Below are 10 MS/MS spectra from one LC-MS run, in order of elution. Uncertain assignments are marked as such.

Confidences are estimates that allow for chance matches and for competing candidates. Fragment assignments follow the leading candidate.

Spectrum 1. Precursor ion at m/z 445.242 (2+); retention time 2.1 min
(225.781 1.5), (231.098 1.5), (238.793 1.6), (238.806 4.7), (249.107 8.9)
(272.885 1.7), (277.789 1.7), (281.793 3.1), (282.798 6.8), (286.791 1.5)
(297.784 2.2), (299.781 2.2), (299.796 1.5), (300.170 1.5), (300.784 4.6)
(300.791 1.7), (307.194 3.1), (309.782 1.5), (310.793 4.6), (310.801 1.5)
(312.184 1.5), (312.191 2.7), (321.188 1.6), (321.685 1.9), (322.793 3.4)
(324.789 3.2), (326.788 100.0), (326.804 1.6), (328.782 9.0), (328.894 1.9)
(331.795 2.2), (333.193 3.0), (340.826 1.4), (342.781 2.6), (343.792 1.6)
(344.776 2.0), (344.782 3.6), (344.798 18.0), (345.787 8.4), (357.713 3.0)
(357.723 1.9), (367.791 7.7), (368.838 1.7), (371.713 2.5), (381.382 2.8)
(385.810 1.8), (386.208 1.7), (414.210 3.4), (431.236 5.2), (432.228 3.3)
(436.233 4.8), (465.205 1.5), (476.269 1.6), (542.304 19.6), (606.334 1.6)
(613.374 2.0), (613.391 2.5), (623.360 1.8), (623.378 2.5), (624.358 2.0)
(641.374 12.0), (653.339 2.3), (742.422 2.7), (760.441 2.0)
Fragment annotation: y2 249.107, y4 476.269, b4 414.210, b5 542.304, b6 641.374, b6 2+ 321.188, b7 742.422, b7 2+ 371.713, y2-H2O 231.098, b6-H2O 623.360, b6-NH3 624.358, b6-H2O 2+ 312.184, a6 613.374, precursor-H2O 2+ 436.233
Plausible peptides: {"GREAKVTE": "possible"}

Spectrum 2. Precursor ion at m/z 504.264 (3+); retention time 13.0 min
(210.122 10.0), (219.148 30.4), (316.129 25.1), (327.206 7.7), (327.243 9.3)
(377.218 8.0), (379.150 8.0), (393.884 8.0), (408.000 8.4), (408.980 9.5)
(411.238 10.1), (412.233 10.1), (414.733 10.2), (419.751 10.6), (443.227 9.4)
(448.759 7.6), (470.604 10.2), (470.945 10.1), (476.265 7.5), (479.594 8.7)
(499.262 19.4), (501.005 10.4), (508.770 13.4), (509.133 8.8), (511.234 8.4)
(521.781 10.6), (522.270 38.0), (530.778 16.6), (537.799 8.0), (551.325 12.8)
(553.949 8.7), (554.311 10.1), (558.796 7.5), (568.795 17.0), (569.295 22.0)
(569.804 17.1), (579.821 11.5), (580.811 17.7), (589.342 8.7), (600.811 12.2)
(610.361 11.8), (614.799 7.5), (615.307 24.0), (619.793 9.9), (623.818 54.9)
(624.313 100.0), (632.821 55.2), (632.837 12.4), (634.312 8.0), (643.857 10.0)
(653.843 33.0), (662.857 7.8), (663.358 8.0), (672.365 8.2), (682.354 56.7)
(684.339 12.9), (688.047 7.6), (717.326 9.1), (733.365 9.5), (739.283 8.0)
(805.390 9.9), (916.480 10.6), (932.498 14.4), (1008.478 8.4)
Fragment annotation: y8 1008.478, y9 2+ 568.795, y10 2+ 632.821, y11 2+ 682.354, b11 2+ 653.843, y2-H2O 316.129, y6-NH3 805.390, y10-H2O 2+ 623.818, y10-NH3 2+ 624.313, b10-NH3 2+ 580.811, a2 219.148, internal QKAD 443.227, y9 2+ isotope 569.295
Plausible peptides: {"FVQKADKKTMEW": "probable"}
PTMs: none | Calculated monoisotopic mass: 1509.7650 Da | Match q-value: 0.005 | Protein: Myosin-binding protein C, fast-type (Mybpc2, Q5XKE0)

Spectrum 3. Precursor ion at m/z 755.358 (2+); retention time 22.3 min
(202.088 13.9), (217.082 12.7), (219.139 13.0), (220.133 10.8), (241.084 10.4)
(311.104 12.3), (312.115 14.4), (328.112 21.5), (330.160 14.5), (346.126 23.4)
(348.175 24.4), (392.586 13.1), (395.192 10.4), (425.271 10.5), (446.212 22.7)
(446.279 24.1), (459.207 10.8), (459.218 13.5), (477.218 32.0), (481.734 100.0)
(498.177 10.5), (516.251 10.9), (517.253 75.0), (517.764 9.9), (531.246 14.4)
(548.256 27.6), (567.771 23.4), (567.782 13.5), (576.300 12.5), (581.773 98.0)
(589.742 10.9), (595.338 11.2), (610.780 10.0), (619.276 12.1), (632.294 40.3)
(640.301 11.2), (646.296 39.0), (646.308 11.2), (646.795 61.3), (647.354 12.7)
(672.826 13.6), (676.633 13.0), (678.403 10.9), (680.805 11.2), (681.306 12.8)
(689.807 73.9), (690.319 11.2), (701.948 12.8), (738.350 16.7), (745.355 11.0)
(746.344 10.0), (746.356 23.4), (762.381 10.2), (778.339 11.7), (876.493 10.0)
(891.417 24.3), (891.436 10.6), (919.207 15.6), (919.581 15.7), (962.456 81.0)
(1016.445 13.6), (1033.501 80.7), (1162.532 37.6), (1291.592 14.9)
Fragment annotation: y3 348.175, y4 477.218, y5 548.256, b4 446.279, b7 647.354, b8 762.381, b9 891.417, b9 2+ 446.212, b10 962.456, b10 2+ 481.734, b11 1033.501, b11 2+ 517.253, b12 1162.532, b12 2+ 581.773, b13 1291.592, b13 2+ 646.296, b14 2+ 689.807, y3-H2O 330.160, y4-H2O 459.207, y14-H2O 2+ 672.826, b8-NH3 745.355, b14-H2O 2+ 680.805, b14-NH3 2+ 681.306, precursor-H2O 2+ 746.356, internal ES 217.082, internal EES-H2O 328.112, internal EES 346.126, b13 2+ isotope 646.795
Plausible peptides: {"FGIKGGSDEAAEESL": "confident"}
PTMs: none | Calculated monoisotopic mass: 1508.6995 Da | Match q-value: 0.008

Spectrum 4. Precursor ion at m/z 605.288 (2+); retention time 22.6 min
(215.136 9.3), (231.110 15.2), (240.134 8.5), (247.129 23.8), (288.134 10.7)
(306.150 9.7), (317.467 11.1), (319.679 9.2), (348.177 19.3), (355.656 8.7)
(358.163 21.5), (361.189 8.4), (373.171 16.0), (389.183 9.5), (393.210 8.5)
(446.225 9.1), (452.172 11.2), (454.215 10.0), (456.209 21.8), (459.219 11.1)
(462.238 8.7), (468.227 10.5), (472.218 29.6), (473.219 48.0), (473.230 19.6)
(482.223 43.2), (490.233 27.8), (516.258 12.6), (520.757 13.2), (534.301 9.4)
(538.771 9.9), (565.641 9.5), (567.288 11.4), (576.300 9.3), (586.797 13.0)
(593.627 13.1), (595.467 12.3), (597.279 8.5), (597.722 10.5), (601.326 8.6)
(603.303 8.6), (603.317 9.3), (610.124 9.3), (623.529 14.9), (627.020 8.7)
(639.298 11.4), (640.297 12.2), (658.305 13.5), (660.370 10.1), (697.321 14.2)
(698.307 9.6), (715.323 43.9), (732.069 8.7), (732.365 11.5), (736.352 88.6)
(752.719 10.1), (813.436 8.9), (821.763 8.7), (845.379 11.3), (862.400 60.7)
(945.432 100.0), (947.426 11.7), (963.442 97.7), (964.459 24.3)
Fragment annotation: y2 247.129, y3 348.177, y6 639.298, y7 736.352, b3 373.171, b6 658.305, b7 715.323, b7 2+ 358.163, b8 862.400, b9 963.442, b9 2+ 482.223, b10 2+ 538.771, b4-H2O 456.209, b6-H2O 640.297, b7-H2O 697.321, b7-NH3 698.307, b9-H2O 945.432, b9-H2O 2+ 473.219, internal PSGF 389.183, internal PSGFT 490.233, internal PSGFTL 603.317
Plausible peptides: {"DKETPSGFTLD": "confident"}
PTMs: none | Calculated monoisotopic mass: 1208.5561 Da | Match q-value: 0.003 | Protein: Creatine kinase M-type (Ckm, P07310)

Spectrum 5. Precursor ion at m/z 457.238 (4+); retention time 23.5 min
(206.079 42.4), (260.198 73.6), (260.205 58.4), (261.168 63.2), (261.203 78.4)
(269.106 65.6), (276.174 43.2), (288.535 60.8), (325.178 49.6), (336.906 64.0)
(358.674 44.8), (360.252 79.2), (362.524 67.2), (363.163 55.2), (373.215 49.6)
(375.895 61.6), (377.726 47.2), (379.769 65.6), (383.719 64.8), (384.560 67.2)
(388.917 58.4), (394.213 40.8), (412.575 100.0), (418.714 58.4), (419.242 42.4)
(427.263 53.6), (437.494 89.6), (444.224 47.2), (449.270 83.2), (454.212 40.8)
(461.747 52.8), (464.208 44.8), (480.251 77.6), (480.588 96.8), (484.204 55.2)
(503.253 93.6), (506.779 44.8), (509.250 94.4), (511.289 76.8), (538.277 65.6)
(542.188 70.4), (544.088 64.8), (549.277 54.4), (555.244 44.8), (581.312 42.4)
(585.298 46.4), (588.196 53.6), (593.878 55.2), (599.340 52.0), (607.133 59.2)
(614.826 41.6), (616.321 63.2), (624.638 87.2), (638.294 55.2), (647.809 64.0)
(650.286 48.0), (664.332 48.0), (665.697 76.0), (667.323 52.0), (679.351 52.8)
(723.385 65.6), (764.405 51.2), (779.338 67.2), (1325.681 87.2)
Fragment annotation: y2 260.198, y8 2+ 449.270, y9 2+ 506.779, y11 2+ 614.826, b6-H2O 667.323
Plausible peptides: {"WSPQVSEDGKAHPFKI": "likely"}

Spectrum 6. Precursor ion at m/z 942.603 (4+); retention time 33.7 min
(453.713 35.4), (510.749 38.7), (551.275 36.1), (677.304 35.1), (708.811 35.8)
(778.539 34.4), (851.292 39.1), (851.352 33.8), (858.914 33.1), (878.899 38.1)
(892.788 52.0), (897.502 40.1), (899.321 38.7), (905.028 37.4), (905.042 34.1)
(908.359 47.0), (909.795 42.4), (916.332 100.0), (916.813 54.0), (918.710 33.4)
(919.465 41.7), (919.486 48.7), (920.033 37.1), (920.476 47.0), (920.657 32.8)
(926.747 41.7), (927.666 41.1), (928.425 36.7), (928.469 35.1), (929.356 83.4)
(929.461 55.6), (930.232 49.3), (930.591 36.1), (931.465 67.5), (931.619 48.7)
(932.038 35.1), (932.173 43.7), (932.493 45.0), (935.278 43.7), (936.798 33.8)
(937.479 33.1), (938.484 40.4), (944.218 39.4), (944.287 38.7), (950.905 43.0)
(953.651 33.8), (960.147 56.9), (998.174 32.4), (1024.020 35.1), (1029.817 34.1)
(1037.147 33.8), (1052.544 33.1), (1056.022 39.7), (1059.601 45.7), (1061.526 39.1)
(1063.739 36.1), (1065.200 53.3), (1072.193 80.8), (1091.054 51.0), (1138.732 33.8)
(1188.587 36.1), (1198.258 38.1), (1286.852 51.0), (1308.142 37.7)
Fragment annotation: no ion series assigned
Plausible peptides: no confident match

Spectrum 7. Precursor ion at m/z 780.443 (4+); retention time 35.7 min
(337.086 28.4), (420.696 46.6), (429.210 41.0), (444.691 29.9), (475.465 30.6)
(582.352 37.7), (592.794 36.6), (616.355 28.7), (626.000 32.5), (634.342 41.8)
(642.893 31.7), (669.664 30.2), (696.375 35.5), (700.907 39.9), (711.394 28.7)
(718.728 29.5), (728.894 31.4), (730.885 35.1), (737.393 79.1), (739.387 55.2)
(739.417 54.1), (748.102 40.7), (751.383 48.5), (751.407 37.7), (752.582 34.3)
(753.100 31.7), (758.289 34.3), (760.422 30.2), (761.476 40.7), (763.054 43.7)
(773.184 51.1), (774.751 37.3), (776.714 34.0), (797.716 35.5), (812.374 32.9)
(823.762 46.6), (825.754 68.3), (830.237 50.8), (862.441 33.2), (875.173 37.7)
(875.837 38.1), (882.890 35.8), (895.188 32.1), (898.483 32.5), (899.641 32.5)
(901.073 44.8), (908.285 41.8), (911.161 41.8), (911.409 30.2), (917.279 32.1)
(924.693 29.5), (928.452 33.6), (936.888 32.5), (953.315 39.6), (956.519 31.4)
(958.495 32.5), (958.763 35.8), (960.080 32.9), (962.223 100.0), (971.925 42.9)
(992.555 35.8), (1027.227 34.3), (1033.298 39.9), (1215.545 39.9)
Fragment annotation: no ion series assigned
Plausible peptides: unassigned

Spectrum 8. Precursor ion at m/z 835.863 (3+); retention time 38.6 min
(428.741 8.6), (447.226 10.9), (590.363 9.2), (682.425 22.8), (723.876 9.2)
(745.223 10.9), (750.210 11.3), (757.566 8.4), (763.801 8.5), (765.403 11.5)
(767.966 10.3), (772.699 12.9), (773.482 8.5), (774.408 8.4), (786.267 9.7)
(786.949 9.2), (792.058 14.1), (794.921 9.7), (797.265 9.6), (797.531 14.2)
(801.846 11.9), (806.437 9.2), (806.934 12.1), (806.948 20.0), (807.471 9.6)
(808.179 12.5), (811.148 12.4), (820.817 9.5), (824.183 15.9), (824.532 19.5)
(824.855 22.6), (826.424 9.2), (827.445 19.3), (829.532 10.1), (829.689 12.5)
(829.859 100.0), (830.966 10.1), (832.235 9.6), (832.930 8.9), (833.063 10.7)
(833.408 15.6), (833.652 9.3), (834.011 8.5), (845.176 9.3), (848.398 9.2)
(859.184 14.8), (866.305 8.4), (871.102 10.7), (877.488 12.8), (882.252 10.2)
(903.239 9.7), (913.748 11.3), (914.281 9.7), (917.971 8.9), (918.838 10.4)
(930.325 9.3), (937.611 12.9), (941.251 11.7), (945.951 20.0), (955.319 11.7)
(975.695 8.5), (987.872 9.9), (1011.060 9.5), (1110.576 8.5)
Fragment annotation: no ion series assigned
Plausible peptides: unassigned

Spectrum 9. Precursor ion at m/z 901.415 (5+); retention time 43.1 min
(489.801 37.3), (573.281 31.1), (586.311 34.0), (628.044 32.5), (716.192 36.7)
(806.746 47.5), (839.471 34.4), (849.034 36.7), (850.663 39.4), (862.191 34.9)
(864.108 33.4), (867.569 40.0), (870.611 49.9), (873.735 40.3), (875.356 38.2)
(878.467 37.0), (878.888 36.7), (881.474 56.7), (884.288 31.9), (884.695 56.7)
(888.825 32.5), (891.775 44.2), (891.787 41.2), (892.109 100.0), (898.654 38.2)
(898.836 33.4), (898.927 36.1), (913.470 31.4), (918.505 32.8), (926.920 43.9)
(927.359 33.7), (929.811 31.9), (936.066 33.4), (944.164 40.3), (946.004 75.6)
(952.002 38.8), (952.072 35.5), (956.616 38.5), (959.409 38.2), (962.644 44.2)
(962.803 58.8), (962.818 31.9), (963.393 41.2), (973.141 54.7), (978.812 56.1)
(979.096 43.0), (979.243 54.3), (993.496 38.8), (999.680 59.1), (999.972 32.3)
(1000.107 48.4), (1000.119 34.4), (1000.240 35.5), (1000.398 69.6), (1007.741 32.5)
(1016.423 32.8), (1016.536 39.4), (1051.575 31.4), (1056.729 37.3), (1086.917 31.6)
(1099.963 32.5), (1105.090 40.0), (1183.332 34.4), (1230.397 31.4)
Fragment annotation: no ion series assigned
Plausible peptides: no confident match

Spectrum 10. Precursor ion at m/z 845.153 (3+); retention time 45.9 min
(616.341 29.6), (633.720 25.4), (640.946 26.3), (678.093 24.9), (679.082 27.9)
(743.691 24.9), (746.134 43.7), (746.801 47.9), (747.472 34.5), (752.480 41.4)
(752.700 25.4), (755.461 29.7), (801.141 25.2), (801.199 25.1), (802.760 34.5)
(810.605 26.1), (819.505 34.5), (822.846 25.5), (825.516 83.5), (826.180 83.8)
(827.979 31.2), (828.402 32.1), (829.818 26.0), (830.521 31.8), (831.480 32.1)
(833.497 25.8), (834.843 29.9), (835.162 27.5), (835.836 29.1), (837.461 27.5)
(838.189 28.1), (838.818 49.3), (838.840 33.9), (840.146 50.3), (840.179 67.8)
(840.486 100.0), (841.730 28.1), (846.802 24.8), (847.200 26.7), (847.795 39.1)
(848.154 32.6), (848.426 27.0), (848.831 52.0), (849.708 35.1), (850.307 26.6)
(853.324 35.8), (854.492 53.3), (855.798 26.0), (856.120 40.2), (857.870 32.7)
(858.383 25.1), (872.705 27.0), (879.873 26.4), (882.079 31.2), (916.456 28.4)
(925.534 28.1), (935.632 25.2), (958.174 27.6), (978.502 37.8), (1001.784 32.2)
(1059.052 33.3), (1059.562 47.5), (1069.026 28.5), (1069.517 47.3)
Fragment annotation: no ion series assigned
Plausible peptides: no reliable match

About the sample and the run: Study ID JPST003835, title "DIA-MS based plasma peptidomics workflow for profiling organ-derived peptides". The sample comes from Mus musculus. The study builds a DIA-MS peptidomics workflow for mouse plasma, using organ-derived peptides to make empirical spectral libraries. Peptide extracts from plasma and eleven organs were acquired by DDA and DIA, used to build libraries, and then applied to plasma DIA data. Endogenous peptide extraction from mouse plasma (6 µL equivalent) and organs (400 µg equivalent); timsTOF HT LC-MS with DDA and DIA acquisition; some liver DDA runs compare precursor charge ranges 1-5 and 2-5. Sample conditions: material: muscle; extract: endogenous peptide extract. Protease: none. Analysis was carried out on timsTOF HT.